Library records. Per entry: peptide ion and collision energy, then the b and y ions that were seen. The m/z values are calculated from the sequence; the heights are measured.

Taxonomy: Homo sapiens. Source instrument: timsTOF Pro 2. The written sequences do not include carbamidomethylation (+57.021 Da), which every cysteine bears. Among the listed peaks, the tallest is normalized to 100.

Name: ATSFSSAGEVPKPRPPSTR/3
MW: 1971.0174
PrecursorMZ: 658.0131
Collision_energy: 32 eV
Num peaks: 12
405.733 55 y7++
407.193 92 b4
518.307 83 y9++
557.304 48 y5
567.841 61 y10++
632.362 33 y11++
660.873 100 y12++
696.391 95 y13++
739.907 29 y14++
783.423 99 y15++
856.958 48 y16++
900.474 34 y17++

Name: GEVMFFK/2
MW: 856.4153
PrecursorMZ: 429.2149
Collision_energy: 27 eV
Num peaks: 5
286.140 18 b3
294.181 100 y2
441.250 48 y3
572.290 74 y4
671.359 26 y5

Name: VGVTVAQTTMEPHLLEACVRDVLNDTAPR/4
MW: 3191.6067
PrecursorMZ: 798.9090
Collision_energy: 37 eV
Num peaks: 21
256.166 45 b3
272.172 22 y2
343.209 12 y3
357.213 53 b4
444.257 34 y4
456.282 48 b5
527.319 28 b6
628.341 28 y11++
676.337 34 b13++
743.875 25 y13++
808.396 45 y14++
864.939 46 y15++
885.479 52 y8
889.461 100 b17++
921.481 84 y16++
1038.536 88 y18++
1103.058 22 y19++
1168.578 49 y20++
1219.102 71 y21++
1269.626 25 y22++
1369.173 26 y24++

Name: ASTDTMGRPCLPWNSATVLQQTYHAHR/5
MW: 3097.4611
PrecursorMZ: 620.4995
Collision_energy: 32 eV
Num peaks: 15
375.151 97 b4
383.215 71 y3
520.274 47 y4
520.755 100 y8++
577.297 59 y9++
644.295 40 b12++
677.355 97 y11++
683.337 93 y5
712.873 84 y12++
784.385 76 y6
820.362 69 b8
912.443 53 y7
1077.445 60 b10
1153.586 43 y9
1190.529 93 b11

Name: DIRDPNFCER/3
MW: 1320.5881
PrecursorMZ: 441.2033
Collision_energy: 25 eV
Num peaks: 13
250.627 91 b4++
304.162 30 y2
429.709 52 b7++
464.192 55 y3
500.246 82 b4
547.246 100 y8++
597.299 15 b5
611.261 48 y4
711.342 51 b6
725.304 97 y5
822.356 11 y6
858.410 53 b7
937.383 36 y7

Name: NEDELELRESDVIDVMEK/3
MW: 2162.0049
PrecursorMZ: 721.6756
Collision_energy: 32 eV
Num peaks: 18
244.093 33 b2
276.155 64 y2
359.120 100 b3
506.264 75 y4
601.246 51 b5
608.278 83 b10++
621.291 61 y5
660.827 51 y11++
717.369 67 y12++
734.375 70 y6
781.890 34 y13++
833.444 25 y7
838.432 51 y14++
902.953 24 y15++
948.471 86 y8
960.467 25 y16++
1024.988 46 y17++
1330.576 12 b11

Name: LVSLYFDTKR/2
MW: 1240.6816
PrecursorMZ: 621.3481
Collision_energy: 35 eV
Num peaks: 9
213.160 39 b2
300.192 45 b3
404.262 54 y3
519.289 41 y4
666.357 100 y5
829.420 79 y6
942.504 7 y7
1029.536 84 y8
1128.605 15 y9

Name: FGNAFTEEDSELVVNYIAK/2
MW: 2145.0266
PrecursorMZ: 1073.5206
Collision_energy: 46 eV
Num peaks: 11
390.177 100 b4
494.297 42 y4
537.246 27 b5
608.340 59 y5
707.409 11 y6
919.561 9 y8
1048.604 9 y9
1250.663 20 y11
1379.705 9 y12
1508.748 51 y13
1609.796 73 y14

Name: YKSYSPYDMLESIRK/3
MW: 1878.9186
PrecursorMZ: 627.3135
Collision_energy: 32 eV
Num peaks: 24
292.166 45 b2
303.214 46 y2
373.232 39 y6++
379.198 50 b3
416.298 30 y3
502.722 61 b8++
503.330 35 y4
577.797 28 y9++
626.324 84 y10++
629.293 51 b5
632.373 25 y5
669.840 76 y11++
745.457 41 y6
751.371 41 y12++
794.887 46 y13++
867.414 8 b14++
876.497 16 y7
889.409 8 b7
991.524 100 y8
1004.436 8 b8
1135.476 8 b9
1154.587 18 y9
1248.561 8 b10
1251.640 29 y10